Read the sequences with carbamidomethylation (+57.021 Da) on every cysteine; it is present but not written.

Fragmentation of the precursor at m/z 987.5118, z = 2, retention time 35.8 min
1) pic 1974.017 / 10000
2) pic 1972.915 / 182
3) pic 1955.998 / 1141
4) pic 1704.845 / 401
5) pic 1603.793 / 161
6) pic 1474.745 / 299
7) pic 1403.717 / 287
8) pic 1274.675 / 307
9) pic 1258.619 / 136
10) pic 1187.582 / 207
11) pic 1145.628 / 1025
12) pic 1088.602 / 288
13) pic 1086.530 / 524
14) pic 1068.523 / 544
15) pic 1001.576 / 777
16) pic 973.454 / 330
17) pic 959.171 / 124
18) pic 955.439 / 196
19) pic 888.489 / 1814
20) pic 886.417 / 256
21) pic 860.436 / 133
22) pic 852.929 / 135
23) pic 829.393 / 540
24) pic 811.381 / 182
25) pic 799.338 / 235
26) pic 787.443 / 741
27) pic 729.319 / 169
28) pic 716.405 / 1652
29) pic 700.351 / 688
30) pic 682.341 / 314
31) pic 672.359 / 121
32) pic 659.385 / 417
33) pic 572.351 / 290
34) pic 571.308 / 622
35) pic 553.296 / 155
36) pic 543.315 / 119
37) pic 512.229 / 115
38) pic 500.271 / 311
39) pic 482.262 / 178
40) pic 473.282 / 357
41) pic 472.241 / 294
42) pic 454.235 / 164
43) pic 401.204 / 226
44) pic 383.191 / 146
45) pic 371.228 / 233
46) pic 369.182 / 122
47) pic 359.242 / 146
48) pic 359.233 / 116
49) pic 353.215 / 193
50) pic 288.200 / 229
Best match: VGLTEAEEGSITAGSVNAIR
Reliability: 99%
Formula: C82H140N24O32; Monoisotopic mass: 1973.0065 Da; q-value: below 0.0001; Protein: TonB-dependent receptor SucA (CCNA_01194, A0A0H3C7C3); Taxon: Caulobacter vibrioides; Measured neutral mass: 1973.009 Da
Ions assigned: 288.200 -> y2; 359.242 -> y3; 473.282 -> y4; 572.351 -> y5; 659.385 -> y6; 716.405 -> y7; 787.443 -> y8; 888.489 -> y9; 1001.576 -> y10; 1088.602 -> y11; 1145.628 -> y12; 1274.675 -> y13; 1403.717 -> y14; 1474.745 -> y15; 1603.793 -> y16; 1704.845 -> y17; 852.929 -> y17++; 371.228 -> b4; 500.271 -> b5; 571.308 -> b6; 700.351 -> b7; 829.393 -> b8; 886.417 -> b9; 973.454 -> b10; 1086.530 -> b11; 1187.582 -> b12; 1258.619 -> b13; 353.215 -> b4-H2O; 482.262 -> b5-H2O; 553.296 -> b6-H2O; 682.341 -> b7-H2O; 811.381 -> b8-H2O; 955.439 -> b10-H2O; 1068.523 -> b11-H2O; 543.315 -> a6; 672.359 -> a7; 1974.017 -> p; 401.204 -> internal GLTE

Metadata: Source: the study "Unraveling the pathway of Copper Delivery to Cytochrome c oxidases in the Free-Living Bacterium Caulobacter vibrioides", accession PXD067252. The sample derives from Caulobacter vibrioides NA1000. Recorded for this sample: strain: NA1000; material: whole cells. The proteins underwent trypsin digestion. Data acquired on timsTOF Pro.